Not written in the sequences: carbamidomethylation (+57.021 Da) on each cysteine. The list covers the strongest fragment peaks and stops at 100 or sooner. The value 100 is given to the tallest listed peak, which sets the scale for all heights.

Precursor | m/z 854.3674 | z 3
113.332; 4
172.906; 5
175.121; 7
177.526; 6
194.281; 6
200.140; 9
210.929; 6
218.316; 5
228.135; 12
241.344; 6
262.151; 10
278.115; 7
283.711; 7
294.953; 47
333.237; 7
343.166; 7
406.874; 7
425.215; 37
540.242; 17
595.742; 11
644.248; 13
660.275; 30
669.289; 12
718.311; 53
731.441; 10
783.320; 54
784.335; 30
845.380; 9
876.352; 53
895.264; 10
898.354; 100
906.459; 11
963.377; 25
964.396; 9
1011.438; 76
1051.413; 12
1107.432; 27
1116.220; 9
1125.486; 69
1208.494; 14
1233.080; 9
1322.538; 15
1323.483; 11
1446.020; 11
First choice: RSWDDSESSGTNLNIDNEDYSR picked at isotope +1
Posterior probability: 90%
Calculated mass: 2559.0746 Da | Backbone bonds with an ion: 15 of 21 | Taxon: Homo sapiens | Neutral mass: 2560.080 Da (M+1 peak)
Marked peaks: y1 (175.121); y2 (262.151); y3 (425.215); y4 (540.242); y5 (669.289); y6 (783.320); y7 (898.354); y8 (1011.438); y9 (1125.486); b5 (660.275); b7 (876.352); b8 (963.377); b10 (1107.432); b11 (1208.494); b12 (1322.538); b13^2 (718.311); b11-H2O^2 (595.742); internal NL-CO (200.140); internal NL (228.135)

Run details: Sampled organism(s): Homo sapiens. The peptides result from digestion with trypsin. Acquired with HCD fragmentation.